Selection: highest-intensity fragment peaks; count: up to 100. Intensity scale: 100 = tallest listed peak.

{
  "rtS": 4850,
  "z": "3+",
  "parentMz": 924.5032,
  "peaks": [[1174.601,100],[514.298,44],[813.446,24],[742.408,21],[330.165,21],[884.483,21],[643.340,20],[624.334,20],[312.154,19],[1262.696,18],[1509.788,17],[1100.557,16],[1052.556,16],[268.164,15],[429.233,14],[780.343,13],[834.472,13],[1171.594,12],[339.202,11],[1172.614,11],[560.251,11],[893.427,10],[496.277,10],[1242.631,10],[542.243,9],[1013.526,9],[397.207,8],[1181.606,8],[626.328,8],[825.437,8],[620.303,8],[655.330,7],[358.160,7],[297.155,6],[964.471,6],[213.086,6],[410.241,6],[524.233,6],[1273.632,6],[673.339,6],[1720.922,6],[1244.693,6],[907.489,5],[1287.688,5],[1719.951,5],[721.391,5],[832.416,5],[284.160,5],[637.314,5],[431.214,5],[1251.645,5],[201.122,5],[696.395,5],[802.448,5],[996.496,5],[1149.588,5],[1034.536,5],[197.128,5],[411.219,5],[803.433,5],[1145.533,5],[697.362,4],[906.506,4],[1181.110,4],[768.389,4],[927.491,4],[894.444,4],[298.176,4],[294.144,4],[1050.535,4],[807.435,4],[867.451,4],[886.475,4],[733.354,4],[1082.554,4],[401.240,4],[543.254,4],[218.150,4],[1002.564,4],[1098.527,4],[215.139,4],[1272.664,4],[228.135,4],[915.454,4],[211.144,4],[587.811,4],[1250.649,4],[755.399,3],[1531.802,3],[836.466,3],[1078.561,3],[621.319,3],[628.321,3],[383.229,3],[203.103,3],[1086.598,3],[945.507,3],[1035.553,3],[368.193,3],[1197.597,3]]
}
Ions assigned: 197.128 VP internal; 201.122 y2-NH3; 203.103 a2; 211.144 PI internal; 213.086 b2-H2O; 218.150 y2; 228.135 VQ internal; 268.164 PVA internal; 297.155 PAQ internal; 312.154 b3-H2O; 330.165 b3; 339.202 QPI internal; 368.193 PAQA internal; 397.207 PVAE internal; 401.240 a4; 410.241 PAVAA internal; 411.219 b4-H2O; 429.233 b4; 496.277 PVAEV internal; 514.298 y5; 624.334 PVAEVQ internal; 643.340 y6; 696.395 b7; 742.408 y7; 755.399 y16^2+; 803.433 y17-NH3^2+; 813.446 y8; 825.437 b8; 867.451 y9-NH3; 884.483 y9; 996.496 y10-NH3; 1013.526 y10; 1052.556 b10; 1082.554 y11-H2O; 1100.557 y11; 1171.594 y12; 1242.631 y13; 1244.693 b12-H2O; 1262.696 b12; 1509.788 y16
Candidate: ETVVPVAEVQPIPAVAASEAAVEPAQAK (0.99)
Mods: none; Molecular formula: C123H203N31O41; Calculated monoisotopic mass: 2770.4753 Da; Bonds covered: 16 of 27; Protein: Uncharacterized protein (A0A7M7IMA8); Taxon: Nasonia vitripennis

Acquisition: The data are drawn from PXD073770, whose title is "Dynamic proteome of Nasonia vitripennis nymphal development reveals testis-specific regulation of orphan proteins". Sampled organism(s): Nasonia vitripennis. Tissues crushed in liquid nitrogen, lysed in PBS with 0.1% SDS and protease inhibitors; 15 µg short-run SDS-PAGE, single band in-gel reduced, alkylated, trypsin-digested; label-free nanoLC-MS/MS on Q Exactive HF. The protein sample was treated with trypsin for digestion. The mass spectrometer was Q Exactive HF.